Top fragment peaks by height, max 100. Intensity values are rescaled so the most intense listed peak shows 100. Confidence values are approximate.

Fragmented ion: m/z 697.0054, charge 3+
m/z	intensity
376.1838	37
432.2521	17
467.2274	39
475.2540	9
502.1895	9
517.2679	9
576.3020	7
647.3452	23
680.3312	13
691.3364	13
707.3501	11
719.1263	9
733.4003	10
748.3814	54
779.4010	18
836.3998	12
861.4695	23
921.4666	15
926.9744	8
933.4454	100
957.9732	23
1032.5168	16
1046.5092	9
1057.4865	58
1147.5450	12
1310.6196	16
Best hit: KTSAEYVYDVPEGW[Dioxidation]KER
P(correct): 0.85
Other possibilities: anything else, probability 0.15
Modified residues: dioxidation on W14
Theoretical neutral mass: 2087.9800 Da
Share of listed intensity explained: 59%
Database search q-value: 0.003
Measured neutral mass: 2087.994 Da
Matched peaks:
m/z 432.25: y_3
m/z 467.23: y_7(2+)
m/z 517.27: b_5
m/z 680.33: b_6
m/z 691.34: parent-NH3(3+)
m/z 707.35: y_5
m/z 779.40: b_7
m/z 836.40: y_6
m/z 933.45: y_7
m/z 1032.52: y_8
m/z 1057.49: b_9
m/z 1147.55: y_9
m/z 1310.62: y_10

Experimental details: Organism: Arabidopsis thaliana. The sample: strain: Col-0; time: 2.5 weeks growth; medium: soil, 16 hour photoperiod. Peptides were produced with trypsin as the protease. Instrument of acquisition: Q Exactive.